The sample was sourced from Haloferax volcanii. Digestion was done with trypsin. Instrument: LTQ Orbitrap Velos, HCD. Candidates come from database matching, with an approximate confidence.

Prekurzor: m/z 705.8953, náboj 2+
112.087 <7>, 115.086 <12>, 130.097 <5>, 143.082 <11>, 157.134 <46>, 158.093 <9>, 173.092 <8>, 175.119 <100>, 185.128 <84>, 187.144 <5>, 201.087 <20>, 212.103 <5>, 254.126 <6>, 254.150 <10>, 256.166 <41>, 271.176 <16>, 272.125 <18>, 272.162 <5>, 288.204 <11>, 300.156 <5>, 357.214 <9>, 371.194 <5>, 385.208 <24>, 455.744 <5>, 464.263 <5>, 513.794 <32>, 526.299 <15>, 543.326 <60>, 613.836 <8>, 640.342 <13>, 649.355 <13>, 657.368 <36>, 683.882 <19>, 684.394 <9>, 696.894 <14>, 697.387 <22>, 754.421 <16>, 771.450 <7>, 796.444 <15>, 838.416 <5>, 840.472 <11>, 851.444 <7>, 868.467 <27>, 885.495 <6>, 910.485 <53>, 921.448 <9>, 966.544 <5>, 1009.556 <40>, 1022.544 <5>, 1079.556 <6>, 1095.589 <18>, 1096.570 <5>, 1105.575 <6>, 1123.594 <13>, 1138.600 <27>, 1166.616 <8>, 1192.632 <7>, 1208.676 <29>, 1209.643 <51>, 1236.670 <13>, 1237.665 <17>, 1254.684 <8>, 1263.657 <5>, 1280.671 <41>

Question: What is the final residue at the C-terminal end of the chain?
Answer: Arginine, i.e. R.

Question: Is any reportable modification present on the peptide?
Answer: No, nothing to report.

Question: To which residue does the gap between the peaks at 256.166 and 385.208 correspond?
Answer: It works out to 129.042, which fits glutamate (E) (residue mass 129.043).

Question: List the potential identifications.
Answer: IAAEVNRNPGTIR - 99%

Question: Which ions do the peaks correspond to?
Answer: 175.12 is y1 | 288.20 is y2 | 543.33 is y5 | 657.37 is y6 | 464.26 is y8++ | 513.79 is y9++ | 613.84 is y11++ | 649.36 is y12++ | 185.13 is b2 | 256.17 is b3 | 385.21 is b4 | 754.42 is b7 | 868.47 is b8 | 1022.54 is b10 | 1123.59 is b11 | 1236.67 is b12 | 158.09 is y1-NH3 | 271.18 is y2-NH3 | 526.30 is y5-NH3 | 640.34 is y6-NH3 | 796.44 is y7-NH3 | 910.49 is y8-NH3 | 455.74 is y8-NH3++ | 1009.56 is y9-NH3 | 1138.60 is y10-NH3 | 1209.64 is y11-NH3 | 1280.67 is y12-NH3 | 851.44 is b8-NH3 | 1105.58 is b11-H2O | 157.13 is a2 | 357.21 is a4 | 840.47 is a8 | 1095.59 is a11 | 1208.68 is a12 | 696.89 is precursor-H2O++ | 697.39 is precursor-NH3++ | 115.09 is int(AA-CO) | 143.08 is int(AA) | 173.09 is int(AE-CO) | 201.09 is int(AE) | 212.10 is int(NP) | 254.15 is int(GTI-H2O) | 272.13 is int(AAE) | 272.16 is int(GTI) | 300.16 is int(AEV) | 371.19 is int(AAEV) | 112.09 is immonium R-NH3 | 1237.67 is b12 isotope